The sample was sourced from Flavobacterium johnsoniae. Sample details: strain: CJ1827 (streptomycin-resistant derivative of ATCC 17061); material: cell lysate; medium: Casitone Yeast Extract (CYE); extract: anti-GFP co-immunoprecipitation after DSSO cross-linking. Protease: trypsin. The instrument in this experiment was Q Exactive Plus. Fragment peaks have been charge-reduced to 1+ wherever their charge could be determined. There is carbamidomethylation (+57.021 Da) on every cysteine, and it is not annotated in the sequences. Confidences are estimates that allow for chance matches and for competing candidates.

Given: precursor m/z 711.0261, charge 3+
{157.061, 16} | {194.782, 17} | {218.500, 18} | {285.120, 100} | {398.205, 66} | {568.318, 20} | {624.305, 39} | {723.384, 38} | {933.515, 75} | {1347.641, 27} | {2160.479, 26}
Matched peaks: 624.305 (y5), 723.384 (y6), 933.515 (y8), 157.061 (b2), 285.120 (b3), 398.205 (b4), 568.318 (b6)
Call: [+27.9949]-GAQLVADGLETDPIVFTSNR
Est. probability: 40%